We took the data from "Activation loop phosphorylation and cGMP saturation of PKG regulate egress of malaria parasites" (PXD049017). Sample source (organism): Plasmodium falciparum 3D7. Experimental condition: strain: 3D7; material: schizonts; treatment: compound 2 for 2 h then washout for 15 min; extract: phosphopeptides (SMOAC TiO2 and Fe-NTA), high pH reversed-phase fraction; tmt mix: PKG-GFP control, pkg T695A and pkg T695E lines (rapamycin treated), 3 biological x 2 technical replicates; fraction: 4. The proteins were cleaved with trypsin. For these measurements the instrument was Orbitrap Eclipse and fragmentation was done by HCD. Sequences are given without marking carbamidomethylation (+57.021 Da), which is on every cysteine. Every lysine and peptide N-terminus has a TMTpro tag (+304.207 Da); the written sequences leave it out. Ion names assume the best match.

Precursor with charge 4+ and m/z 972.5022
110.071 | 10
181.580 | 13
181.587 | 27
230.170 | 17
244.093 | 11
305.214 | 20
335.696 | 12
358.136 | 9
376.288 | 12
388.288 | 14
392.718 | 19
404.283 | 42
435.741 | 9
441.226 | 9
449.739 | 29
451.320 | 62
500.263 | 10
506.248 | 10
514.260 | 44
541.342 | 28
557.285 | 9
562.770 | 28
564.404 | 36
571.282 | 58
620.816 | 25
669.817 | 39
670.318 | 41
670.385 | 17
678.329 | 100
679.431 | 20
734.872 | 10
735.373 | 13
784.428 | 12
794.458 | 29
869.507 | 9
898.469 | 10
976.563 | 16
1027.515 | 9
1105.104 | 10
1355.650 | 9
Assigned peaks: b9(2+) at 678.329, y1 at 451.320, b7(2+) at 571.282, b6(2+) at 514.260, b1 at 404.283, b9-17(2+) isotope at 670.318, b9-17(2+) at 669.817, y2 at 564.404, y4 at 794.458, b5(2+) at 449.739, b2 at 541.342, b7-17(2+) at 562.770, b8(2+) at 620.816, y3 at 679.431, cleaved tag at 305.214, b4(2+) at 392.718, b3 at 670.385, y6-98 at 976.563, b10(2+) isotope at 735.373, b4 at 784.428, b3(2+) at 335.696, a1 at 376.288, internal-EN at 244.093, b10(2+) at 734.872, b5 at 898.469, imm. H at 110.071, b5-17(2+) at 441.226, b9 at 1355.650, b6 at 1027.515, internal-ENN at 358.136
Proposed peptide: VHENNENVDILENEVKDNVT(ph)VDDIK
How sure: 99%
PTMs: phosphorylation on T20 | Monoisotopic mass: 3885.9819 Da | Precursor error: -0.6 ppm | Cleavages seen: 14 of 24 | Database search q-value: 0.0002 | Taxon: Plasmodium falciparum | Residues the ladder does not order: L11-V21